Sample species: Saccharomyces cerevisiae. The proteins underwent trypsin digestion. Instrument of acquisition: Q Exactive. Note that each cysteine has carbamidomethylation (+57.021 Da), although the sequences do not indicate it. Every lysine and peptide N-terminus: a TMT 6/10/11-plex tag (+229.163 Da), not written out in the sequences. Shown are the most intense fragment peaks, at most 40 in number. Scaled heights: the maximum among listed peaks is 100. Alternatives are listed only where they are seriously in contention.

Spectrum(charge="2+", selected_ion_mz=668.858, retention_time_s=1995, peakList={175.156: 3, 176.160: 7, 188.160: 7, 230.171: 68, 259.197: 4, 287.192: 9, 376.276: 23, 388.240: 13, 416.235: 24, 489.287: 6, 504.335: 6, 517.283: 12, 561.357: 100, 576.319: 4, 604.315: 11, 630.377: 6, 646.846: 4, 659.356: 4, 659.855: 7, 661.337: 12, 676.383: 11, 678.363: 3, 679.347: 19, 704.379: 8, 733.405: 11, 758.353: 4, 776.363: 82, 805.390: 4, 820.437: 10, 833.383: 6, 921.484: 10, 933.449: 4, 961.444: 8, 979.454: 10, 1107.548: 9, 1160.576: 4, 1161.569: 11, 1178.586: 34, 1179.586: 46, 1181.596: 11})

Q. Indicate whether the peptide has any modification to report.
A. Modified: yes (deamidation on N6).

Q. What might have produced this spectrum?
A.
1. GETSGN(deam)GQK: confident

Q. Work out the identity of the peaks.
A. tag ion = 230.171, a1 = 259.197, b1 = 287.192, y1 = 376.276, a2 = 388.240, b2 = 416.235, a3 = 489.287, y2 = 504.335, b3 = 517.283, y3 = 561.357, a4 = 576.319, b4 = 604.315, y4-NH3 = 659.356, prec-H2O^2 = 659.855, b5 = 661.337, y4 = 676.383, y5 = 733.405, b6-H2O = 758.353, b6 = 776.363, a7 = 805.390, y6 = 820.437, b7 = 833.383, y7 = 921.484, a8 = 933.449, b8 = 961.444

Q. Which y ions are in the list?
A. y1, y2, y3, y4, y5, y6 and y7.